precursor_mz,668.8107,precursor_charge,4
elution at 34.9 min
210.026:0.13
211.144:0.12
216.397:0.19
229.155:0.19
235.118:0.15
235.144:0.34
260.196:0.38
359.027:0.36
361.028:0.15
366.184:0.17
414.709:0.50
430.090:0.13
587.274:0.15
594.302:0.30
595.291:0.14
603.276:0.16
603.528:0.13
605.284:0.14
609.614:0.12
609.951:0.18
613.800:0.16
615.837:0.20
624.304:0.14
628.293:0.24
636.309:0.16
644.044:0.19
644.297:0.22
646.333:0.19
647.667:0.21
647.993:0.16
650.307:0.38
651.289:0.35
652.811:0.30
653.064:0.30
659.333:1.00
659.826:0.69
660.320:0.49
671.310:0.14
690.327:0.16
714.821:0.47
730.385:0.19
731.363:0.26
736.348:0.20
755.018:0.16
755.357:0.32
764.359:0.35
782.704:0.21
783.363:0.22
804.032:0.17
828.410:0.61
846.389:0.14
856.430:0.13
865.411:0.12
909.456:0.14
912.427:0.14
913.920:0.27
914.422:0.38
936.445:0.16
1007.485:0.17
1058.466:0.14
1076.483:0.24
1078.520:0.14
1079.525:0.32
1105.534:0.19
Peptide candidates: {"VYM(+15.99)GHGGKPW(+15.99)VSDFNHPHYQAGR": "80%", "VYM(+15.99)GHGGKP(+15.99)WVSDFNHPHYQAGR": "5%", "other": "15%"}
Positional isomers that this scan does not fully resolve.
Source protein: Cytosolic non-specific dipeptidase (Cndp2, Q9D1A2); Position in protein: 376-398; Organism: Mus musculus
Annotated peaks for the leading candidate:
ion	m/z
y(5)	594.302
y(6)	731.363
y(6)^2	366.184
y(7)	828.410
y(7)^2	414.709
y(9)	1079.525
y(10)^2	613.800
y(11)^2	671.310
y(12)^2	714.821
y(13)^2	764.359
y(14)^2	865.411
y(15)^2	913.920
y(15)^3	609.614
y(18)^3	690.327
y(20)^3	755.018
y(21)^3	804.032
y(21)^4	603.276
y(22)^4	644.044
b(8)	846.389
y(10)-NH3^2	605.284
y(13)-H2O^2	755.357
a(2)	235.144
precursor-CH4SO^4	652.811
y(21)^4 isotope	603.528
y(15)^3 isotope	609.951
y(22)^4 isotope	644.297
precursor-CH4SO^4 isotope	653.064
y(15)^2 isotope	914.422

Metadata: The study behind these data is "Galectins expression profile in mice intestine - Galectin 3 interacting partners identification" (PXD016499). The sample was taken from Mus musculus. Recorded for this sample: strain: C57BL/6; material: jejunum enterocytes. Proteins were subjected to digestion with trypsin. Fragmentation used: HCD.